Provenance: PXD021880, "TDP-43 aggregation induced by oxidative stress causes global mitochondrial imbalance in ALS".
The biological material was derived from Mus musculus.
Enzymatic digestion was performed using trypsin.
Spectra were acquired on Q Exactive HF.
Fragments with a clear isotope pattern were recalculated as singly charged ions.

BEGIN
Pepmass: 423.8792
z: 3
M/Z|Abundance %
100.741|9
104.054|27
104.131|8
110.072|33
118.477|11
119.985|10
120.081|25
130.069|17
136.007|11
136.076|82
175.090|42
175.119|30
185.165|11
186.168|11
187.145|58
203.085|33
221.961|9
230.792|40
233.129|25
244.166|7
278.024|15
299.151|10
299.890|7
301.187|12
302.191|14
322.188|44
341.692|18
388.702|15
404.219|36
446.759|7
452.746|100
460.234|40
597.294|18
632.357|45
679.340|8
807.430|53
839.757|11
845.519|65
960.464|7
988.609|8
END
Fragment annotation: immonium M (104.054); immonium H (110.072); immonium Y (136.076); a2 (175.090); y1 (175.119); b2 (203.085); y5 2+ (299.151); y7 2+ (404.219); y8 2+ (452.746); y4 (460.234); y5 (597.294); y7 (807.430)
Matches:
#1 MAYPPLHGPMR - high
PTMs: none; Theoretical neutral mass: 1268.6158 Da; Precursor error: -0.0 ppm; Bonds covered: 6 of 10; Taxon: Mus musculus; Observed mass: 1268.616 Da; Order not shown by the fragments: M1-A2, P5-L6, G8-M10